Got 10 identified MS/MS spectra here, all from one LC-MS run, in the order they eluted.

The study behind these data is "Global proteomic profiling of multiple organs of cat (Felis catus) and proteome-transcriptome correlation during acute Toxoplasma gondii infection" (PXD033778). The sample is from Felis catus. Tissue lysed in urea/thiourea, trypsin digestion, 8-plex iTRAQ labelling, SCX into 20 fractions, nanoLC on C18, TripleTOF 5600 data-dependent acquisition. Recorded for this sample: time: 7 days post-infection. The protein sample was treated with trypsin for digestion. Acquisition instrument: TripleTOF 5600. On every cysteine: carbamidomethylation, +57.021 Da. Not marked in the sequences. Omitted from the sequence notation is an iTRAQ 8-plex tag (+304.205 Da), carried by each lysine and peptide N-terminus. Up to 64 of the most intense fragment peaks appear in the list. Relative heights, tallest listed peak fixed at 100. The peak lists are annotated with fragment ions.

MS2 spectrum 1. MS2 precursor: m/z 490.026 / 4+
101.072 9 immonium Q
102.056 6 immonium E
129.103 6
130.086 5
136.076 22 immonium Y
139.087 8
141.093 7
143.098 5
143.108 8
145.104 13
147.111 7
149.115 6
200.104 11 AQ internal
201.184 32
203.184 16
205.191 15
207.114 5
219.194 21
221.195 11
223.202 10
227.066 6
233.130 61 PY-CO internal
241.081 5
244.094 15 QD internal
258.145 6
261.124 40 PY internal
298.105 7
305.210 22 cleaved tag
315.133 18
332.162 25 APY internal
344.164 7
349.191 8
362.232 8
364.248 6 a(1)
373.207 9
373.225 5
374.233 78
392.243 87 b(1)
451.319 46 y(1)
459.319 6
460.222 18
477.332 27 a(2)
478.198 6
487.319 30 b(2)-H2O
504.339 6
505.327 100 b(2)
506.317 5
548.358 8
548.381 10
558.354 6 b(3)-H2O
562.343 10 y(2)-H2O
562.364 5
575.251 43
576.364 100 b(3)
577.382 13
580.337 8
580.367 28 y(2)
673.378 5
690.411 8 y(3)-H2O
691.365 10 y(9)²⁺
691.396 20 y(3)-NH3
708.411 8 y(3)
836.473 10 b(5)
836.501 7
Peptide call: SLAPYAQDVQEK
Match confidence: near certain
Calculated monoisotopic mass: 1956.0778 Da

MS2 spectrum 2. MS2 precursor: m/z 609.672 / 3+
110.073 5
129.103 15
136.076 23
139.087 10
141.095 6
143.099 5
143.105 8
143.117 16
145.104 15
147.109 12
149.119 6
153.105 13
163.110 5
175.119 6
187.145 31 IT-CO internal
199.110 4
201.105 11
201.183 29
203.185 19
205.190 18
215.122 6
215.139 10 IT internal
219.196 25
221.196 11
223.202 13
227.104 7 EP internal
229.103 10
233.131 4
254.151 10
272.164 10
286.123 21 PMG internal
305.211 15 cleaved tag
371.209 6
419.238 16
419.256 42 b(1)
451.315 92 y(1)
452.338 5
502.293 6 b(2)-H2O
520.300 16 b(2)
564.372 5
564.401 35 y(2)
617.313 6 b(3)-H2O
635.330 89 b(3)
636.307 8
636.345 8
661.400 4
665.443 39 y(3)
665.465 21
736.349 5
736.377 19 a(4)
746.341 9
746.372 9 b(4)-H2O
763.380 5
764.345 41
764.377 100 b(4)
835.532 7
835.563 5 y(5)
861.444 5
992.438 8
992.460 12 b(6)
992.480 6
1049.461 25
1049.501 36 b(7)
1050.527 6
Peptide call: NTDEPMGITLK
Match confidence: near certain
Calculated monoisotopic mass: 1826.0069 Da

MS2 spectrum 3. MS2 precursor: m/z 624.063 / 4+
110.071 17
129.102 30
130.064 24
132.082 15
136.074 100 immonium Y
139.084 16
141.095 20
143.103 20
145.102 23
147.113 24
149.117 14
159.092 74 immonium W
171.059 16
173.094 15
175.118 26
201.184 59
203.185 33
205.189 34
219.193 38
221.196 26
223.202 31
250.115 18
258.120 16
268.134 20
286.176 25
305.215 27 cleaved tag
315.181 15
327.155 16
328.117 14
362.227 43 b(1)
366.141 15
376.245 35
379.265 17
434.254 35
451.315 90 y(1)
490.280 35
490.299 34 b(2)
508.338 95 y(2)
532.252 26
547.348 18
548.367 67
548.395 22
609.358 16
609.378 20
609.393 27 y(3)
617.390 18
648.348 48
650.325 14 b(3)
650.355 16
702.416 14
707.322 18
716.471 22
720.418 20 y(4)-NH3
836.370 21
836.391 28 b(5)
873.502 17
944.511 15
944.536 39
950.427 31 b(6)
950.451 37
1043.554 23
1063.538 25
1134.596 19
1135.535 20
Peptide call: GQCGENLAWASYDQTGK
Match confidence: near certain
Calculated monoisotopic mass: 2492.2215 Da

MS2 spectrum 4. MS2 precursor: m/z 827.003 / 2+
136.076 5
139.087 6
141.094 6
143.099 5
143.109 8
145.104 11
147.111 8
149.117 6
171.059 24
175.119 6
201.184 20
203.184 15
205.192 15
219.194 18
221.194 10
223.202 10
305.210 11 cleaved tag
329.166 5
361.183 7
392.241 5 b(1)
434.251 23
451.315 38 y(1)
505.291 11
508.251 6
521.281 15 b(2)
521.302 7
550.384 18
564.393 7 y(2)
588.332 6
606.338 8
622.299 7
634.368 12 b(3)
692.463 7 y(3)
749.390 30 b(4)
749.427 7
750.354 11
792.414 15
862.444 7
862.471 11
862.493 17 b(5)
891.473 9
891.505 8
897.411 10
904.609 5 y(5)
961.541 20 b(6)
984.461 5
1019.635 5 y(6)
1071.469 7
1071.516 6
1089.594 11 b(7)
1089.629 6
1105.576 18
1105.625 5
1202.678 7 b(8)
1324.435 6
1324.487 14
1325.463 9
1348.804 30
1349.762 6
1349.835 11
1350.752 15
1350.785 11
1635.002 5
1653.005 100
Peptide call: SEIDLVQIK
Match confidence: near certain
Calculated monoisotopic mass: 1651.9970 Da

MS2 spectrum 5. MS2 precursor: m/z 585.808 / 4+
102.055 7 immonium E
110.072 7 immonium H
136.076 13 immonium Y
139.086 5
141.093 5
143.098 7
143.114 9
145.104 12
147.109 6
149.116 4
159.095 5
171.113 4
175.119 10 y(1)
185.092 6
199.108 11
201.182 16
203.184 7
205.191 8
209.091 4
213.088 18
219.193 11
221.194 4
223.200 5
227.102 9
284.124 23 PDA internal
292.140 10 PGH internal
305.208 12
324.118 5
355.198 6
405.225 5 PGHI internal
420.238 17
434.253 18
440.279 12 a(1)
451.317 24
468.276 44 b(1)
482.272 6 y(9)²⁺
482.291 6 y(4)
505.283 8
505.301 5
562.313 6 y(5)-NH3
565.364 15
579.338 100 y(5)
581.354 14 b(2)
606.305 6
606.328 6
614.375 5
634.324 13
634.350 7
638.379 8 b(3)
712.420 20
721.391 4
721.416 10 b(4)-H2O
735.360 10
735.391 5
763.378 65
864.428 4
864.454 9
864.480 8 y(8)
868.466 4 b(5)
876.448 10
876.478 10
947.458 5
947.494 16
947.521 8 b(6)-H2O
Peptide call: YLGTEPEPDAVGLDPGHIR
Match confidence: near certain
Calculated monoisotopic mass: 2339.2064 Da

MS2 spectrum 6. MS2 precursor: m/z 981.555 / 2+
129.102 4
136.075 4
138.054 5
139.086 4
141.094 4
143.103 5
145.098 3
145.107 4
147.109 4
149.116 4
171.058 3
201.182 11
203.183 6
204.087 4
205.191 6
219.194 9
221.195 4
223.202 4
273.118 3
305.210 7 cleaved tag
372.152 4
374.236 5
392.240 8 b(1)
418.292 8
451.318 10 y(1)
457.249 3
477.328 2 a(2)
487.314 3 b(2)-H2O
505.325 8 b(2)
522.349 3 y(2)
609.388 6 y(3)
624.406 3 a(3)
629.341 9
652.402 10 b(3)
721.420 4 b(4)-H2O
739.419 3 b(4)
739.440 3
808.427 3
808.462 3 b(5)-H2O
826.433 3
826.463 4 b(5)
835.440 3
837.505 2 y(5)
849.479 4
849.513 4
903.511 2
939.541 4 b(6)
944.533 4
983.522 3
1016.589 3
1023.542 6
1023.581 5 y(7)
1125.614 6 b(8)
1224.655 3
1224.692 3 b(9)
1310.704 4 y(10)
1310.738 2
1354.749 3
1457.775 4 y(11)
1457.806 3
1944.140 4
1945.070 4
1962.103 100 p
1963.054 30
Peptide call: SLFSSIGEVESAK
Match confidence: near certain
Calculated monoisotopic mass: 1961.0931 Da

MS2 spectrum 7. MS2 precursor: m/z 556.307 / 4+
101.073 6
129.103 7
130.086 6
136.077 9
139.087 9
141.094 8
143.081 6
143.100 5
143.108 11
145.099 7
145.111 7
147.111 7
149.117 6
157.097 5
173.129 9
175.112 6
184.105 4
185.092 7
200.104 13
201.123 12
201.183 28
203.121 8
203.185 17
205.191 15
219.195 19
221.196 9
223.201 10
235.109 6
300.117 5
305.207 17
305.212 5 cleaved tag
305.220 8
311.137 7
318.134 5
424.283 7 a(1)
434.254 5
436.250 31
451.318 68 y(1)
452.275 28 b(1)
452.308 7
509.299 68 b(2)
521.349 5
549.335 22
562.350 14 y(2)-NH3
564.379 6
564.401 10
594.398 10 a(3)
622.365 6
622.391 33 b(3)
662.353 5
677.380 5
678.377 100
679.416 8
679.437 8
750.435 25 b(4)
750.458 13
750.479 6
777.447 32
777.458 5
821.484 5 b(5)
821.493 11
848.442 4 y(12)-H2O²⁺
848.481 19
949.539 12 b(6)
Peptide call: FGIQAQMVTTDFQK
Match confidence: near certain
Calculated monoisotopic mass: 2221.2026 Da

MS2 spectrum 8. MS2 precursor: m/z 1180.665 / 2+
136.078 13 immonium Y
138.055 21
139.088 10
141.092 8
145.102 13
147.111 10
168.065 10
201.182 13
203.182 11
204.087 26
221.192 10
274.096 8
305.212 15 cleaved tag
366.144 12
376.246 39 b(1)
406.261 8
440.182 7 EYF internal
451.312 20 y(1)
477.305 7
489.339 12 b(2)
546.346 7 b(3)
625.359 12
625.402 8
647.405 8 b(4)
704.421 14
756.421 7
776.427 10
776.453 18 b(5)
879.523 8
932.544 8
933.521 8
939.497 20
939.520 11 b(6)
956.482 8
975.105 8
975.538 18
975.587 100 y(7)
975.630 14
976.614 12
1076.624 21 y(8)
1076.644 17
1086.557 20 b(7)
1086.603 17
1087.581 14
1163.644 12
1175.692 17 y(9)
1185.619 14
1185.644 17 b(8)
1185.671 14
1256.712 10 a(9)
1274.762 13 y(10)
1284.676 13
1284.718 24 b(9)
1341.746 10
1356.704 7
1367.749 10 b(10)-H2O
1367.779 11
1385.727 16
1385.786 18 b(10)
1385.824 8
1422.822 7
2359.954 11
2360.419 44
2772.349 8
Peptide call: ALGTEYFVVTPPGVSSK
Match confidence: near certain
Calculated monoisotopic mass: 2359.3249 Da

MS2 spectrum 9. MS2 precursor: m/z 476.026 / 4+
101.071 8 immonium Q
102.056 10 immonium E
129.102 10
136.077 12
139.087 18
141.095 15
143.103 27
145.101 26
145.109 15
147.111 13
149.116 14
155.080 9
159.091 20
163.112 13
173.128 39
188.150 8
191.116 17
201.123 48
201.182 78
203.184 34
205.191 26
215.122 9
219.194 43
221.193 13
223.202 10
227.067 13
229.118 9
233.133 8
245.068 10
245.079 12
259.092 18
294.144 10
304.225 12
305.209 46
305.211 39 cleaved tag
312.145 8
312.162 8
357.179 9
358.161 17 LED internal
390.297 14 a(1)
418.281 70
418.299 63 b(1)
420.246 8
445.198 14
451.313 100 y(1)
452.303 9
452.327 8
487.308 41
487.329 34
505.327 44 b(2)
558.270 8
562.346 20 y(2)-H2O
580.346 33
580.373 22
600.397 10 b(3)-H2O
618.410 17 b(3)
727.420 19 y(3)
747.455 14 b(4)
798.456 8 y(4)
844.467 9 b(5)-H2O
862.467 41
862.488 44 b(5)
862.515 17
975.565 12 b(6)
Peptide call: ISLEDIQAFEK
Match confidence: near certain
Calculated monoisotopic mass: 1900.0767 Da

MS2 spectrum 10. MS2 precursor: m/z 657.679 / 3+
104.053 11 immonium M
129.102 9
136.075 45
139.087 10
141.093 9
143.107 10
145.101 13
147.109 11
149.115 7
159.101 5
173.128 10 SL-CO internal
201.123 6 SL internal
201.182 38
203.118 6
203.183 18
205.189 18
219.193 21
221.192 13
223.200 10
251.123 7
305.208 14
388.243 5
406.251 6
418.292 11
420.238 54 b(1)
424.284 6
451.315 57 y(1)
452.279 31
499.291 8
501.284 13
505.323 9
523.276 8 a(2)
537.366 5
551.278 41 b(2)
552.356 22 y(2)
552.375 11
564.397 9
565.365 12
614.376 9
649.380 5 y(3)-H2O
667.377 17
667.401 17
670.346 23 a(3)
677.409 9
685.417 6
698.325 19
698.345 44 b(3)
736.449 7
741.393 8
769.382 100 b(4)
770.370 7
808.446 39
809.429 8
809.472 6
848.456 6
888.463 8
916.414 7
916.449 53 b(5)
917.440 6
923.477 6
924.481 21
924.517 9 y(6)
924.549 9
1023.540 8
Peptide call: DMFAFMGSLDTK
Match confidence: near certain
Calculated monoisotopic mass: 1970.0103 Da